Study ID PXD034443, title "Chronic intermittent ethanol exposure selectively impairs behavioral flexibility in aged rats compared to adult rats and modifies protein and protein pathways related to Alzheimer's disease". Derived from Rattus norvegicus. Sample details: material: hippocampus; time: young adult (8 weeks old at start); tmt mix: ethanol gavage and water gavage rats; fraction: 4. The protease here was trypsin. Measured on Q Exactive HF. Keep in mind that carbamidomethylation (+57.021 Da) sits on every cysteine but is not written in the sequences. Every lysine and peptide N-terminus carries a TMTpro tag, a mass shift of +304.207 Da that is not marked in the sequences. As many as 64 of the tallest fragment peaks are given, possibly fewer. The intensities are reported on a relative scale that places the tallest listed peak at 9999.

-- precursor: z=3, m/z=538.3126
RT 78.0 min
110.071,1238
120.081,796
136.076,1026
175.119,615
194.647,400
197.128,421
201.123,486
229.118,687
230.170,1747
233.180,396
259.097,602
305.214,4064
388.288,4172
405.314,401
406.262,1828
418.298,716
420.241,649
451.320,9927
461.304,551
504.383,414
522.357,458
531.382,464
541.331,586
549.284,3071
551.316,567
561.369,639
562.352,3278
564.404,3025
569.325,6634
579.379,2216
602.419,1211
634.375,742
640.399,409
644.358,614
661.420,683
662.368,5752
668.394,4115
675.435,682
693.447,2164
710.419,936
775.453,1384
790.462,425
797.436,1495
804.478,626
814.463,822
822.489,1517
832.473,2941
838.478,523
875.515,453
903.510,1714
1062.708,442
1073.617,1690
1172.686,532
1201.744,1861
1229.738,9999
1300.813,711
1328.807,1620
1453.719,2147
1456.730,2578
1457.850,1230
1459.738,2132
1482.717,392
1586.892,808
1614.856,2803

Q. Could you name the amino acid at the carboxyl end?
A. K (lysine).

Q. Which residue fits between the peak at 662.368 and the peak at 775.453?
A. Here the gap is 113.085, a match for leucine or isoleucine (L/I) with its residue mass of 113.084.

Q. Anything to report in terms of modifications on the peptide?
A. No, none.

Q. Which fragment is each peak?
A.
  451.320 y1
  579.379 y2
  710.419 y3
  838.478 y5
  420.241 b1
  549.284 b2
  662.368 b3
  775.453 b4
  832.473 b5
  903.510 b6
  561.369 y2-H2O
  562.352 y2-NH3
  644.358 b3-H2O
  814.463 b5-H2O
  634.375 a3
  804.478 a5
  875.515 a6
  305.214 intact tag

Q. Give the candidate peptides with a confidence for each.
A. DEILGAMQK, 99%

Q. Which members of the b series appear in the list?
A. b1, b2, b3, b4, b5 and b6.